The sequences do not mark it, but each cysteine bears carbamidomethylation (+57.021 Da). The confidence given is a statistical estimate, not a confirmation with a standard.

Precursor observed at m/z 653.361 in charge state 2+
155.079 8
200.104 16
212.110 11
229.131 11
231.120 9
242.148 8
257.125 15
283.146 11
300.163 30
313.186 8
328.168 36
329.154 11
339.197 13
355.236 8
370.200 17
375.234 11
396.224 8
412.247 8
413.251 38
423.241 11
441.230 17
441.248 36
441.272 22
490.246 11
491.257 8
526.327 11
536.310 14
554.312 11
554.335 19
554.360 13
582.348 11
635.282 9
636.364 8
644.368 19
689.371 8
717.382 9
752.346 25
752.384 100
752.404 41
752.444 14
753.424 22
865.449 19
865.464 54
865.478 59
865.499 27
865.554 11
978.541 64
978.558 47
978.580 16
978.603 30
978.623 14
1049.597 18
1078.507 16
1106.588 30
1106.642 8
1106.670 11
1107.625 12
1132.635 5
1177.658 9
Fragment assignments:
752.384  y(6)
865.478  y(7)
978.558  y(8)
413.251  a(6)
328.168  b(5)
441.248  b(6)
554.335  b(7)
644.368  parent-H2O++
1049.597  y(9)
200.104  b(3)
257.125  b(4)
536.310  b(7)-H2O
229.131  a(4)
375.234  y(3)
423.241  b(6)-H2O
1177.658  y(11)
313.186  int AGAL
1106.642  y(10)
355.236  int GALL
Ranking:
  GAAGALLVYDVTR [99%]
Modifications: none | Chemical formula: C58H96N16O18 | Theoretical neutral mass: 1304.7089 Da | Backbone bonds with an ion: 7 of 12 | Taxon: Opisthorchis viverrini | Order taken from the database: G1-A2, V8-D10, V11-R13

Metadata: The sample is from Opisthorchis viverrini. Protease: trypsin. MS instrument: TripleTOF 6600.